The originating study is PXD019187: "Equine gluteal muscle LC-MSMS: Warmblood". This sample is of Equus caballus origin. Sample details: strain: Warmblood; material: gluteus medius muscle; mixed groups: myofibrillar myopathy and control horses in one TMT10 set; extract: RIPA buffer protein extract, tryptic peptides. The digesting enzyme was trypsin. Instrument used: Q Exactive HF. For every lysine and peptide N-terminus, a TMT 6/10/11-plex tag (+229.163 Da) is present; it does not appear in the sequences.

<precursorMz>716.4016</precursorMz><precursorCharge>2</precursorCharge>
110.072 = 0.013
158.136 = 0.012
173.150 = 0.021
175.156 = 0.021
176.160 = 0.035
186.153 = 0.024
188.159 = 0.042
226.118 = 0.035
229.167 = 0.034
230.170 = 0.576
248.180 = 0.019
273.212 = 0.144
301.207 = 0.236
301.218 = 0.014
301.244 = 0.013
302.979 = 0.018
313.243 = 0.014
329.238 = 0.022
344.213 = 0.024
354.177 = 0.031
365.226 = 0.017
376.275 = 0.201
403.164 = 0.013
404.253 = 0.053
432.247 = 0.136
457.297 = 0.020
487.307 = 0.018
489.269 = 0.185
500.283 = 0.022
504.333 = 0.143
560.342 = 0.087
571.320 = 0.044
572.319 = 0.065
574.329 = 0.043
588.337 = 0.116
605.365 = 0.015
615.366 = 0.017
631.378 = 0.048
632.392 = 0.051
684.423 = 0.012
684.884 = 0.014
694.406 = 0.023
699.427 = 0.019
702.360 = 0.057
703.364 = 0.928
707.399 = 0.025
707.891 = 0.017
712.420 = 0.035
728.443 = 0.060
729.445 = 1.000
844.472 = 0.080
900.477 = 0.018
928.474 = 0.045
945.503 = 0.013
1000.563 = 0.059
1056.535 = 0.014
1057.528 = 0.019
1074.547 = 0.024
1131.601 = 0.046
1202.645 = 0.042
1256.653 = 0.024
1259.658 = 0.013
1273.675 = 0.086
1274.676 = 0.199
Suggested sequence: AMGVDPQQK
ID confidence: very strong, 99%
Theoretical neutral mass: 1430.7957 Da
Error: -4.9 ppm
Backbone bonds with an ion: 8 of 8
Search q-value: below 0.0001
From protein: Myozenin 1 (MYOZ1, F6YGN8)
Location: 180-188
Protein's organism: Equus caballus
Order taken from the database: none
Identified fragments: 729.445 y4, 703.364 b5, 230.170 tag ion, 301.207 b1, 376.275 y1, 489.269 b3, 273.212 a1, 504.333 y2, 432.247 b2, 588.337 b4, 560.342 a4, 844.472 y5, 1000.563 y7, 404.253 a2, 632.392 y3, 1131.601 y8, 928.474 b7, 226.118 internal-PQ, 712.420 y4-NH3, 354.177 internal-PQQ, 707.399 parent-H2O++, 900.477 a7, 487.307 y2-NH3, 615.366 y3-NH3, 707.891 parent-NH3++, 365.226 y4++, 1056.535 b8, 403.164 internal-MGVD